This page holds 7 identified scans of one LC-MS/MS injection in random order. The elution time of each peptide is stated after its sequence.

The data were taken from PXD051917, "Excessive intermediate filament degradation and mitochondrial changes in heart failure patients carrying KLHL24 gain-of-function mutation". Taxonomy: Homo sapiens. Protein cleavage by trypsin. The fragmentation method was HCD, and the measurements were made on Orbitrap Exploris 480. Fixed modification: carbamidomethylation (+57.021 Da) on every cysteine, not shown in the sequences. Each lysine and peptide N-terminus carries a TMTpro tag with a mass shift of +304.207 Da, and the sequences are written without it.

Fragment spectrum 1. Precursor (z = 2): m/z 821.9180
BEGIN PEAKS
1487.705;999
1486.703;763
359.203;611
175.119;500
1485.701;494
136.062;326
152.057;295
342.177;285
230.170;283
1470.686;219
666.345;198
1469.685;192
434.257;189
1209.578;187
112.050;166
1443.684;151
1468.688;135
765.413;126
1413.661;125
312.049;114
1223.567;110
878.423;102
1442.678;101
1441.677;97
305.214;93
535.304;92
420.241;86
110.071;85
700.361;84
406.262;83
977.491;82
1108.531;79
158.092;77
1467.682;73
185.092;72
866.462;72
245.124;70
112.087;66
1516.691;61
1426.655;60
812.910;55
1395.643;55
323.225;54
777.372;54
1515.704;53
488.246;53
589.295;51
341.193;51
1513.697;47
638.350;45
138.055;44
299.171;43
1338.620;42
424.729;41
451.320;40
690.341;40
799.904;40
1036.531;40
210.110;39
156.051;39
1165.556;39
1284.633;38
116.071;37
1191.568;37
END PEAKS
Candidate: ETMVTSTTEPSR
Probability: 99%
Assignments:
BEGIN PEAKS
1487.705;999 ?
1486.703;763 ?
359.203;611 y3
175.119;500 y1
1485.701;494 ?
136.062;326 ?
152.057;295 ?
342.177;285 y3-NH3
230.170;283 ?
1470.686;219 ?
666.345;198 b3
1469.685;192 ?
434.257;189 b1
1209.578;187 y11
112.050;166 ?
1443.684;151 ?
1468.688;135 ?
765.413;126 b4
1413.661;125 ?
312.049;114 ?
1223.567;110 ?
878.423;102 y8
1442.678;101 ?
1441.677;97 ?
305.214;93 whole tag
535.304;92 b2
420.241;86 ?
110.071;85 ?
700.361;84 ?
406.262;83 a1
977.491;82 y9
1108.531;79 y10
158.092;77 y1-NH3
1467.682;73 ?
185.092;72 ?
866.462;72 b5
245.124;70 y2-NH3
112.087;66 imm(R-NH3)
1516.691;61 ?
1426.655;60 ?
812.910;55 parent-H2O^2
1395.643;55 ?
323.225;54 ?
777.372;54 y7
1515.704;53 ?
488.246;53 y4
589.295;51 y5
341.193;51 y3-H2O
1513.697;47 ?
638.350;45 a3
138.055;44 ?
299.171;43 ?
1338.620;42 ?
424.729;41 ?
451.320;40 ?
690.341;40 y6
799.904;40 ?
1036.531;40 b7-H2O
210.110;39 ?
156.051;39 ?
1165.556;39 ?
1284.633;38 b9
116.071;37 ?
1191.568;37 y11-H2O
END PEAKS
Recorded at 61.6 min

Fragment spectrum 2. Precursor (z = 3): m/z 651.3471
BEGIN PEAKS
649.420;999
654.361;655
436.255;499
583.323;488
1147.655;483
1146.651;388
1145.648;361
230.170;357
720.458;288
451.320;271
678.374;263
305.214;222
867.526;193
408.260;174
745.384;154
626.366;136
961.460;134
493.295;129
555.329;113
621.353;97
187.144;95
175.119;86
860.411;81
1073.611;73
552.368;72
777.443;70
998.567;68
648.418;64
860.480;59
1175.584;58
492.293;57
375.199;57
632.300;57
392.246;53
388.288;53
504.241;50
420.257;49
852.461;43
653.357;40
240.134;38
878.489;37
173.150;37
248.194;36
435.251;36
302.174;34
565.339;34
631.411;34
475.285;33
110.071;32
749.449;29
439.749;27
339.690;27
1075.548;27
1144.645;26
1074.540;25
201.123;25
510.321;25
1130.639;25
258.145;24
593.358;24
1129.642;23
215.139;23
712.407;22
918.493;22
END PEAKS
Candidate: STQGVTLTDLQEAER
Probability: 99%
Assignments:
BEGIN PEAKS
649.420;999 ?
654.361;655 ?
436.255;499 ?
583.323;488 ?
1147.655;483 ?
1146.651;388 ?
1145.648;361 ?
230.170;357 ?
720.458;288 ?
451.320;271 ?
678.374;263 b4
305.214;222 whole tag
867.526;193 ?
408.260;174 ?
745.384;154 y6
626.366;136 ?
961.460;134 y8
493.295;129 b2
555.329;113 ?
621.353;97 b3
187.144;95 ?
175.119;86 y1
860.411;81 y7
1073.611;73 ?
552.368;72 ?
777.443;70 b5
998.567;68 ?
648.418;64 ?
860.480;59 b6-H2O
1175.584;58 y10
492.293;57 ?
375.199;57 y3
632.300;57 y5
392.246;53 b1
388.288;53 ?
504.241;50 y4
420.257;49 ?
852.461;43 ?
653.357;40 ?
240.134;38 ?
878.489;37 b6
173.150;37 ?
248.194;36 ?
435.251;36 ?
302.174;34 ?
565.339;34 ?
631.411;34 ?
475.285;33 b2-H2O
110.071;32 ?
749.449;29 a5
439.749;27 ?
339.690;27 ?
1075.548;27 y9 13C
1144.645;26 ?
1074.540;25 y9
201.123;25 ?
510.321;25 ?
1130.639;25 ?
258.145;24 ?
593.358;24 a3
1129.642;23 ?
215.139;23 ?
712.407;22 ?
918.493;22 ?
END PEAKS
Recorded at 85.7 min

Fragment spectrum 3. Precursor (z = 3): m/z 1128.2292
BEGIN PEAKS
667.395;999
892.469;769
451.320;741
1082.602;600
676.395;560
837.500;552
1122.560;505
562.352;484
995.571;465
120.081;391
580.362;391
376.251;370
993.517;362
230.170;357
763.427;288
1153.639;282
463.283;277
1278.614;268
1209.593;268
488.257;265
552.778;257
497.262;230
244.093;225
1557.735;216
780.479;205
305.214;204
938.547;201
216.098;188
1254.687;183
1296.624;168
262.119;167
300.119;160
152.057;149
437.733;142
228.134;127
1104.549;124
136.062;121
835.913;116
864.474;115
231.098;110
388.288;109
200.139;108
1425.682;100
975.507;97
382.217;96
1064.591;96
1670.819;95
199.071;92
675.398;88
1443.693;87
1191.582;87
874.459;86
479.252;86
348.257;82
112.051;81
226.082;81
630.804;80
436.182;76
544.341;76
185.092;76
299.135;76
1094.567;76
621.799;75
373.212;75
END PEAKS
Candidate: ASVNSETESSFNINENTTASGTGLSEK
Probability: 99%
Assignments:
BEGIN PEAKS
667.395;999 y3
892.469;769 b6
451.320;741 y1
1082.602;600 y8
676.395;560 b4
837.500;552 y5
1122.560;505 b8
562.352;484 b3
995.571;465 y7
120.081;391 imm(F)
580.362;391 y2
376.251;370 b1
993.517;362 b7
230.170;357 ?
763.427;288 b5
1153.639;282 y9
463.283;277 b2
1278.614;268 b10-H2O
1209.593;268 b9
488.257;265 ?
552.778;257 ?
497.262;230 ?
244.093;225 internal NE
1557.735;216 b12
780.479;205 y4
305.214;204 whole tag
938.547;201 y6
216.098;188 internal NT
1254.687;183 y10
1296.624;168 b10
262.119;167 internal FN
300.119;160 ?
152.057;149 ?
437.733;142 ?
228.134;127 internal NI
1104.549;124 b8-H2O
136.062;121 ?
835.913;116 ?
864.474;115 a6
231.098;110 internal ET
388.288;109 ?
200.139;108 internal NI-CO
1425.682;100 b11-H2O
975.507;97 b7-H2O
382.217;96 ?
1064.591;96 y8-H2O
1670.819;95 b13
199.071;92 ?
675.398;88 ?
1443.693;87 b11
1191.582;87 b9-H2O
874.459;86 b6-H2O
479.252;86 ?
348.257;82 a1
112.051;81 ?
226.082;81 internal NE-H2O
630.804;80 ?
436.182;76 internal SSFN
544.341;76 b3-H2O
185.092;76 ?
299.135;76 ?
1094.567;76 a8
621.799;75 ?
373.212;75 ?
END PEAKS
Recorded at 89.3 min

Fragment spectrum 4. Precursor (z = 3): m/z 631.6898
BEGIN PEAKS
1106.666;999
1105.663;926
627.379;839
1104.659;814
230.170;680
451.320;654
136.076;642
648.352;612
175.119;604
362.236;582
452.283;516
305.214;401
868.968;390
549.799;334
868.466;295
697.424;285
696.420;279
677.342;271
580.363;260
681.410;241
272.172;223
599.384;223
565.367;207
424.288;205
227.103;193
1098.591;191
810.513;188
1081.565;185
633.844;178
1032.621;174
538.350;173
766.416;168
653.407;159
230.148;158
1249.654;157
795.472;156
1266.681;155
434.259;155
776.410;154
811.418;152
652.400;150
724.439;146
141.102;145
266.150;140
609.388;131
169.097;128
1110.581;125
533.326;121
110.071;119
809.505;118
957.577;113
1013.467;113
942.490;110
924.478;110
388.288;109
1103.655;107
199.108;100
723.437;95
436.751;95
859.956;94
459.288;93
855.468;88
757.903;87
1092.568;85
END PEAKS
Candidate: GPPAPAPEVEELARR
Probability: 99%
Assignments:
BEGIN PEAKS
1106.666;999 ?
1105.663;926 ?
627.379;839 b4
1104.659;814 ?
230.170;680 ?
451.320;654 ?
136.076;642 ?
648.352;612 ?
175.119;604 y1
362.236;582 b1
452.283;516 ?
305.214;401 whole tag
868.968;390 ?
549.799;334 y9^2
868.466;295 ?
697.424;285 ?
696.420;279 ?
677.342;271 ?
580.363;260 ?
681.410;241 ?
272.172;223 ?
599.384;223 a4
565.367;207 ?
424.288;205 ?
227.103;193 ?
1098.591;191 y9
810.513;188 ?
1081.565;185 y9-NH3
633.844;178 y11^2
1032.621;174 ?
538.350;173 ?
766.416;168 y14^2
653.407;159 ?
230.148;158 ?
1249.654;157 ?
795.472;156 b6
1266.681;155 y11
434.259;155 ?
776.410;154 ?
811.418;152 ?
652.400;150 ?
724.439;146 ?
141.102;145 ?
266.150;140 internal PPA
609.388;131 ?
169.097;128 ?
1110.581;125 ?
533.326;121 ?
110.071;119 ?
809.505;118 ?
957.577;113 ?
1013.467;113 ?
942.490;110 ?
924.478;110 ?
388.288;109 ?
1103.655;107 ?
199.108;100 ?
723.437;95 ?
436.751;95 y7^2
859.956;94 ?
459.288;93 b2
855.468;88 y7-NH3
757.903;87 y14-NH3^2
1092.568;85 ?
END PEAKS
Recorded at 82.7 min

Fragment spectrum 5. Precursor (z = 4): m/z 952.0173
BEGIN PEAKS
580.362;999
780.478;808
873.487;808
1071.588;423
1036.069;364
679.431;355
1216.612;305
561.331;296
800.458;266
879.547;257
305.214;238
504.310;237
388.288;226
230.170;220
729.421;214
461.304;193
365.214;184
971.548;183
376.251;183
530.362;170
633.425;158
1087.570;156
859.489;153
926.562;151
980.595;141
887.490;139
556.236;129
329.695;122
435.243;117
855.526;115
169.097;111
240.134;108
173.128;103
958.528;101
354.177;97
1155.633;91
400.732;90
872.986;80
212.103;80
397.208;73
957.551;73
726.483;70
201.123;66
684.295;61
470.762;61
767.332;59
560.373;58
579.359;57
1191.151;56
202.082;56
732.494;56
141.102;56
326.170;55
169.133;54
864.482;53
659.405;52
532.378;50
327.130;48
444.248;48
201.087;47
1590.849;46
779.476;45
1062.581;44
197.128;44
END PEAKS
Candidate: AQGPAASAEEPKPVEAPAANSDQTVTVKE
Probability: 99%
Assignments:
BEGIN PEAKS
580.362;999 y2
780.478;808 y4
873.487;808 b12^2
1071.588;423 b16^2
1036.069;364 b15^2
679.431;355 y3
1216.612;305 b10
561.331;296 b3
800.458;266 b6
879.547;257 y5
305.214;238 whole tag
504.310;237 b2
388.288;226 ?
230.170;220 ?
729.421;214 b5
461.304;193 ?
365.214;184 ?
971.548;183 b14^2
376.251;183 b1
530.362;170 internal PK
633.425;158 internal TVK
1087.570;156 b9
859.489;153 a7
926.562;151 internal PKPVEA
980.595;141 y6
887.490;139 b7
556.236;129 internal PAANSD
329.695;122 ?
435.243;117 ?
855.526;115 internal PKPVE
169.097;111 internal PA
240.134;108 internal PAA
173.128;103 internal TV-CO
958.528;101 b8
354.177;97 internal QGPA
1155.633;91 b18^2
400.732;90 ?
872.986;80 ?
212.103;80 ?
397.208;73 internal PVEA
957.551;73 ?
726.483;70 internal PKPV
201.123;66 internal TV
684.295;61 ?
470.762;61 ?
767.332;59 ?
560.373;58 ?
579.359;57 ?
1191.151;56 b19^2
202.082;56 internal NS
732.494;56 internal VTVK
141.102;56 internal PA-CO
326.170;55 internal PVE
169.133;54 internal PV-CO
864.482;53 b12-H2O^2
659.405;52 internal EPK
532.378;50 internal VK
327.130;48 ?
444.248;48 ?
201.087;47 internal AE
1590.849;46 ?
779.476;45 ?
1062.581;44 b16-H2O^2
197.128;44 internal PV
END PEAKS
Recorded at 82.4 min

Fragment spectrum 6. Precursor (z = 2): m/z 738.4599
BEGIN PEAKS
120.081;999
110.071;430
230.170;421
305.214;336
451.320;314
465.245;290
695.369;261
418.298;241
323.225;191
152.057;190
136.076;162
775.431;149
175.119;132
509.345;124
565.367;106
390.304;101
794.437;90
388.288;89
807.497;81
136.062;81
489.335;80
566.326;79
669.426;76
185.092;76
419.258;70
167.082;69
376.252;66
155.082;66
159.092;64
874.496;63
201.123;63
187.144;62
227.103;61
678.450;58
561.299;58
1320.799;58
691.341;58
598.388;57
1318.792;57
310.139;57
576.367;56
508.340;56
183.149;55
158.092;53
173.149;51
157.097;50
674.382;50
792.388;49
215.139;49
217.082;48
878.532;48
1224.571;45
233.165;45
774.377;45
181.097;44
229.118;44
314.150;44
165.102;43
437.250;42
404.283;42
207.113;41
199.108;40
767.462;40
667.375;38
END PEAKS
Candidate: LFLEAFK
Probability: 99%
Assignments:
BEGIN PEAKS
120.081;999 imm(F)
110.071;430 ?
230.170;421 ?
305.214;336 whole tag
451.320;314 y1
465.245;290 ?
695.369;261 ?
418.298;241 b1
323.225;191 ?
152.057;190 ?
136.076;162 ?
775.431;149 ?
175.119;132 ?
509.345;124 ?
565.367;106 b2
390.304;101 a1
794.437;90 ?
388.288;89 ?
807.497;81 b4
136.062;81 ?
489.335;80 ?
566.326;79 ?
669.426;76 y3
185.092;76 ?
419.258;70 ?
167.082;69 ?
376.252;66 ?
155.082;66 ?
159.092;64 ?
874.496;63 ?
201.123;63 ?
187.144;62 ?
227.103;61 ?
678.450;58 b3
561.299;58 ?
1320.799;58 ?
691.341;58 ?
598.388;57 y2
1318.792;57 ?
310.139;57 ?
576.367;56 ?
508.340;56 ?
183.149;55 ?
158.092;53 ?
173.149;51 ?
157.097;50 ?
674.382;50 ?
792.388;49 ?
215.139;49 ?
217.082;48 ?
878.532;48 b5
1224.571;45 ?
233.165;45 ?
774.377;45 ?
181.097;44 ?
229.118;44 ?
314.150;44 ?
165.102;43 ?
437.250;42 ?
404.283;42 ?
207.113;41 ?
199.108;40 ?
767.462;40 ?
667.375;38 ?
END PEAKS
Recorded at 125.8 min

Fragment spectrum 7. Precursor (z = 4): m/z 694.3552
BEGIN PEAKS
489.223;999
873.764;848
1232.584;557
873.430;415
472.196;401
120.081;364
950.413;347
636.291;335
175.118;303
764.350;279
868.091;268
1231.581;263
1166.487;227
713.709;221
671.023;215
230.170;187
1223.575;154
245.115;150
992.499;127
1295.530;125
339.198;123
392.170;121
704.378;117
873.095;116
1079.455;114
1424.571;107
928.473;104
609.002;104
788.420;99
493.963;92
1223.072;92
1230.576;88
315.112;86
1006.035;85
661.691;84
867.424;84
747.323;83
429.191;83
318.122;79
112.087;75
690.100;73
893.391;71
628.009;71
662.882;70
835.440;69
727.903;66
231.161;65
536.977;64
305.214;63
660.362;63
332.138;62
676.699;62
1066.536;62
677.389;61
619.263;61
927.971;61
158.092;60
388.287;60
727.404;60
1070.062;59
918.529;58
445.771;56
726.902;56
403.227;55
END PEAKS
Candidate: RSEQLKEESEGEQFPGCR
Probability: 99%
Assignments:
BEGIN PEAKS
489.223;999 y4
873.764;848 ?
1232.584;557 ?
873.430;415 ?
472.196;401 y4-NH3
120.081;364 imm(F)
950.413;347 y8
636.291;335 y5
175.118;303 y1
764.350;279 y6
868.091;268 ?
1231.581;263 ?
1166.487;227 y10
713.709;221 b13^3
671.023;215 b12^3
230.170;187 ?
1223.575;154 ?
245.115;150 y4^2
992.499;127 ?
1295.530;125 y11
339.198;123 b3^2
392.170;121 y3
704.378;117 ?
873.095;116 ?
1079.455;114 y9
1424.571;107 y12
928.473;104 ?
609.002;104 b10^3
788.420;99 b4-NH3
493.963;92 b7^3
1223.072;92 ?
1230.576;88 ?
315.112;86 internal PGC
1006.035;85 b12^2
661.691;84 ?
867.424;84 ?
747.323;83 y6-NH3
429.191;83 ?
318.122;79 y2-NH3
112.087;75 imm(R-NH3)
690.100;73 parent-NH3^4
893.391;71 y7
628.009;71 b11^3
662.882;70 ?
835.440;69 ?
727.903;66 ?
231.161;65 b1^2
536.977;64 b8^3
305.214;63 whole tag
660.362;63 b3-NH3
332.138;62 ?
676.699;62 ?
1066.536;62 ?
677.389;61 b3
619.263;61 y5-NH3
927.971;61 ?
158.092;60 y1-NH3
388.287;60 ?
727.404;60 ?
1070.062;59 b13^2
918.529;58 b5
445.771;56 ?
726.902;56 ?
403.227;55 b4^2
END PEAKS
Recorded at 66.7 min